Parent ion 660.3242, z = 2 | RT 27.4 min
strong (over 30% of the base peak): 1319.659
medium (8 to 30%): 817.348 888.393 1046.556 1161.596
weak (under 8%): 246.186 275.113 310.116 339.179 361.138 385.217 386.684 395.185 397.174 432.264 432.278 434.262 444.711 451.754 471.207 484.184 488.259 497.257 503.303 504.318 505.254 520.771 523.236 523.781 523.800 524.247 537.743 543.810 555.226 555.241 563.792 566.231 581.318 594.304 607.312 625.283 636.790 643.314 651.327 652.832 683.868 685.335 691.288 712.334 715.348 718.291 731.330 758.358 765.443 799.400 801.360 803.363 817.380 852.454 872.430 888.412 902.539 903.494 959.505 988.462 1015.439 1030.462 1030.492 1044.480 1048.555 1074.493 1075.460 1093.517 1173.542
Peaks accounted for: 246.186 -> y2+, 361.138 -> b4+, 432.264 -> y3+, 451.754 -> y7++, 503.303 -> y4+, 523.781 -> y9++, 537.743 -> b10++, 555.226 -> b6+, 651.327 -> p-H2O++, 718.291 -> b7+, 765.443 -> y6+, 817.348 -> b8+, 888.393 -> b9+, 959.505 -> y8+, 1046.556 -> y9+, 1074.493 -> b10+, 1161.596 -> y10+, 1173.542 -> b11+, 1319.659 -> p+
Peptide candidates:
- SADSGHYVAWVK	0.99
Modified residues: none
Molecular formula: C60H86N16O18
Mass error: +2.5 ppm
Explained intensity: 65%
Backbone bonds with an ion: 10 of 11
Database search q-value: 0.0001
Observed mass: 1318.634 Da

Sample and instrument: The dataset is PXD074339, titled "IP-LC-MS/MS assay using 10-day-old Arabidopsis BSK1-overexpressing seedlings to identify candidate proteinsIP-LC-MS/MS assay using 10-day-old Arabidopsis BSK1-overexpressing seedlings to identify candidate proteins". Sampled organism(s): Arabidopsis thaliana. Conditions of this sample: material: seedlings; time: 10 days; extract: anti-GFP immunoprecipitation. The proteins underwent trypsin digestion. Note that the data were acquired on timsTOF Pro with CID fragmentation.